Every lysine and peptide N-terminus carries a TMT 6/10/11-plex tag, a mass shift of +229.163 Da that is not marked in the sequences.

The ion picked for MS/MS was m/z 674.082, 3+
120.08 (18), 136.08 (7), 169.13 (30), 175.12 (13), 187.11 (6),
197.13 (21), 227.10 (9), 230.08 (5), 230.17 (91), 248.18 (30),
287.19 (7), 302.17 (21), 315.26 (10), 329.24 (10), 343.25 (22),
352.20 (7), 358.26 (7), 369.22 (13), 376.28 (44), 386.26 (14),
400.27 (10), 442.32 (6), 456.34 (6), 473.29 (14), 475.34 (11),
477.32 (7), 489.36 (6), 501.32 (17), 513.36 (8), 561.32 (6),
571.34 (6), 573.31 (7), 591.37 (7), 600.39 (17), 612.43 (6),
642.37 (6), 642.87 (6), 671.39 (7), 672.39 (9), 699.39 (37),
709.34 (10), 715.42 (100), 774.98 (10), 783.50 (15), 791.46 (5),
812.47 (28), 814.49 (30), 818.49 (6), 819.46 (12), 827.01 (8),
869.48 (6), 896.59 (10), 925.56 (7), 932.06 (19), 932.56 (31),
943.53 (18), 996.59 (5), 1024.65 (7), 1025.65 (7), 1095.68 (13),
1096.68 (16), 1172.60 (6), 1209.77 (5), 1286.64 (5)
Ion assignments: y1 +R (175.12) | y3 +PP (369.22) | y5 +GK (783.50) | y6 +L (896.59) | y7 +Q (1024.65) | y8 +A (1095.68) | b1 +G (287.19) | b2 +V (386.26) | b3 +S (473.29) | b5 +PE (699.39) | b6 +L (812.47) | b7 +I (925.56) | b8 +A (996.59) | y3-NH3 (352.20) | a2 (358.26) | a5 (671.39) | cleaved tag (230.17) | y7 isotope (1025.65) | y8 isotope (1096.68)
Shortlist: {"GVSPELIAQLGKPPR": "99%"}
Modified residues: only the fixed ones
Molecular formula: C86[13C]8H160N22[15N]2O24
Share of listed intensity explained: 33%
Bonds covered: 11 of 14
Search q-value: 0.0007
Order taken from the database: P4-E5, G11-K12

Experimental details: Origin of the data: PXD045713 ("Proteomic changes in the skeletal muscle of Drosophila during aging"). The analysed material came from Drosophila melanogaster. Experimental condition: run type: fraction series; strain: w1118; material: thorax (skeletal muscle), male; mixed conditions: age 1 week and 8 weeks; fraction: 7. Digestion: trypsin. Instrument: Orbitrap Fusion, HCD.